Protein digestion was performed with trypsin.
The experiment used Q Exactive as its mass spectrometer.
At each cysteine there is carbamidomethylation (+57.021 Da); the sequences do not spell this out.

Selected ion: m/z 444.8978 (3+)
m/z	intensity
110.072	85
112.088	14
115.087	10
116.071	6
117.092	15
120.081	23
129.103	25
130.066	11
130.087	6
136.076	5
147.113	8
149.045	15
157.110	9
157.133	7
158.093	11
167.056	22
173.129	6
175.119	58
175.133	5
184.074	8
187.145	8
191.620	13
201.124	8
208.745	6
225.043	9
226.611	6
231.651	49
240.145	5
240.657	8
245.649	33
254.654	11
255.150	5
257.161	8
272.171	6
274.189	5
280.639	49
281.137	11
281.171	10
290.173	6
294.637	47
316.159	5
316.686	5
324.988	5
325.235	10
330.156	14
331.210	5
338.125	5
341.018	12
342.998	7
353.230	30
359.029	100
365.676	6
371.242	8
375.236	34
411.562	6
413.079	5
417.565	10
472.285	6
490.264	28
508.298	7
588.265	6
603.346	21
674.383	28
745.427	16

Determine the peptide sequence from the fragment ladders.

A neutral mass of 1331.672 Da follows from the precursor at m/z 444.8978 with charge 3+.

The y-ion series, read from the C-terminus, with a start of 19.018 (water plus a proton):
y1 175.119: +156.101 = R
y2 274.189: +99.070 = V
y3 375.236: +101.047 = T
y4 490.264: +115.028 = D
y5 603.346: +113.082 = L/I
y6 674.383: +71.037 = A
y7 745.427: +71.044 = A
From the last y ion to the whole peptide (MH+): 587.25 = a stretch of undetermined residues

The b ions, taken from the N-terminus, build up from a proton (1.007):
b 338.125: +337.118 = a stretch of undetermined residues
b 588.265: +250.140 = a gap, perhaps H + L/I

The steps fix <337.118><250.140>AALDTVR, where a mass stands for residues that they leave open. Each L may be isoleucine.

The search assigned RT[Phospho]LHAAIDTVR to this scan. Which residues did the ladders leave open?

337.118 = RT[Phospho] (calculated 337.115)
250.140 = LH (calculated 250.143)
Total: 1331.671 Da calculated, 1331.672 Da from the precursor.

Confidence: 0.99
Matched peaks: 110.07 imm H; 112.09 imm R-NH3; 157.11 y1-H2O; 158.09 y1-NH3; 173.13 int. TV-CO; 175.12 y1; 201.12 int. TV; 240.15 b2-H3PO4; 245.65 b4-H3PO4^2; 257.16 y2-NH3; 274.19 y2; 281.17 b5-H3PO4^2; 294.64 b4^2; 316.69 b6-H3PO4^2; 330.16 b5^2; 338.13 b2; 353.23 b3-H3PO4; 365.68 b6^2; 375.24 y3; 490.26 y4; 588.27 b4; 603.35 y5; 674.38 y6; 745.43 y7